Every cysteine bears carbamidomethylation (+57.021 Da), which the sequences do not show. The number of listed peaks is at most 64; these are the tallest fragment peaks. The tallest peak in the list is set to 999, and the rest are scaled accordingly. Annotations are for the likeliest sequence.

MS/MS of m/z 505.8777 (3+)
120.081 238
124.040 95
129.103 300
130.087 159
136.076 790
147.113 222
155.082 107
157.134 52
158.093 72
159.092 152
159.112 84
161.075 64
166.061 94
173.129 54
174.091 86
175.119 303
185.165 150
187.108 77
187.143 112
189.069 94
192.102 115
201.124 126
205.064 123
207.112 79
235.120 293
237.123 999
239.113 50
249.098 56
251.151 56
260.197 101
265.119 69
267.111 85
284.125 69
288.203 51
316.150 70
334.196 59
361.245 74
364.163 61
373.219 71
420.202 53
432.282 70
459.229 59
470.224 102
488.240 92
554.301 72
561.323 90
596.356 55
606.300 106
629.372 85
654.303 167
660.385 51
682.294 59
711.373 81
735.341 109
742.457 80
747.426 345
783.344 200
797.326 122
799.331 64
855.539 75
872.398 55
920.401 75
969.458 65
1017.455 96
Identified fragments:
175.119  y1 +R
420.202  y4 +GGM
654.303  y6 +FS
783.344  y7 +E
920.401  y8 +H
1017.455  y9 +P
205.064  b2 +M[Oxidation]G
158.093  y1-NH3
364.163  internal PHE
120.081  immonium F
136.076  immonium Y
Candidate: M[Oxidation]GMYPHEFSGGMR
Certainty: moderate, 70%
Alternatives: MGM[Oxidation]YPHEFSGGMR [very weak, 30%]
From protein: Oligopeptide ABC transporter, ATP-binding protein (oppD, B4EXA7)
Protein positions: 153-165
Precursor neutral mass: 1514.611 Da
Further peaks fit a co-eluting peptide: TYSVEATLK, charge 2, m/z 506.27; its peaks: y1 147.113, y2 260.197, b2 265.119, y3 361.245, y4 432.282, y5 561.323, y7 747.426

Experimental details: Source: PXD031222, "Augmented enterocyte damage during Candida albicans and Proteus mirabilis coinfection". Species listed for the study: Candida albicans and Proteus mirabilis HI4320. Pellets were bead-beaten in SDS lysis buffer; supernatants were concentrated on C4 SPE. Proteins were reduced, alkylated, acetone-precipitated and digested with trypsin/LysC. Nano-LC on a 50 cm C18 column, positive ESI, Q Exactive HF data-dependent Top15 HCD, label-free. For digestion, trypsin was used. The peptides were measured on Q Exactive HF.